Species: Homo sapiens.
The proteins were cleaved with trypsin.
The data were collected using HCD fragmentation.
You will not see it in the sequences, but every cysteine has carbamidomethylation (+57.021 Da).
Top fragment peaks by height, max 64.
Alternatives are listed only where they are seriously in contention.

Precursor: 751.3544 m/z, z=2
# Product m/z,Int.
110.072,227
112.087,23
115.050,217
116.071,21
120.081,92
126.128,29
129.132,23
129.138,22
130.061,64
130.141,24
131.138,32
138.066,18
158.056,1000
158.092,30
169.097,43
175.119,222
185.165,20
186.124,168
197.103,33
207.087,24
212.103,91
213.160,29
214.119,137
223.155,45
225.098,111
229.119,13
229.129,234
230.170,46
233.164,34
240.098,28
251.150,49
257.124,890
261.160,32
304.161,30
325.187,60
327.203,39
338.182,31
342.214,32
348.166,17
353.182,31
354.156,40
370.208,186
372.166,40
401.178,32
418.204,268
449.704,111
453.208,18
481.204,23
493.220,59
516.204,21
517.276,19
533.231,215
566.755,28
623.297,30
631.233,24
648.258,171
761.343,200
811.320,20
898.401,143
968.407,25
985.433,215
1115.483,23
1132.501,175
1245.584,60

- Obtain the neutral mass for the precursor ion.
  In daltons, 1500.694, from (m/z − 1.00728) × 2.

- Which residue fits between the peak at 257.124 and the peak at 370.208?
  Gap 113.084: leucine or isoleucine (L/I), residue mass 113.084.

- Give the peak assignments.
  175.119 (y1 +R), 304.161 (y2 +E), 418.204 (y3 +N), 533.231 (y4 +D), 648.258 (y5 +D), 761.343 (y6 +L), 898.401 (y7 +H), 449.704 (y7^2+), 985.433 (y8 +S), 493.220 (y8^2+), 1132.501 (y9 +F), 566.755 (y9^2+), 1245.584 (y10 +L), 623.297 (y10^2+), 158.056 (b1 +[+43.0058]-N), 257.124 (b2 +V), 370.208 (b3 +L), 517.276 (b4 +F), 158.092 (y1-17), 401.178 (y3-17), 516.204 (y4-17), 631.233 (y5-17), 372.166 (y6-18^2+), 968.407 (y8-17), 1115.483 (y9-17), 240.098 (b2-17), 353.182 (b3-17), 130.061 (a1), 229.129 (a2), 342.214 (a3), 185.165 (int. VL-28), 197.103 (int. SH-28), 207.087 (int. SH-18), 213.160 (int. VL), 223.155 (int. HL-28), 225.098 (int. SH), 229.119 (int. LD), 233.164 (int. LF-28), 251.150 (int. HL), 261.160 (int. LF), 338.182 (int. SHL), 453.208 (int. SHLD), 481.204 (int. HLDD), 110.072 (immonium H), 112.087 (immonium R-17), 120.081 (immonium F)

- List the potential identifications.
  [+43.0058]-NVLFSHLDDNER (99%)

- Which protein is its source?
  cAMP-dependent protein kinase type I-alpha regulatory subunit (PRKAR1A, P10644), residues 135 to 146.

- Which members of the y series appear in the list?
  y1, y2, y3, y4, y5, y6, y7, y8, y9 and y10.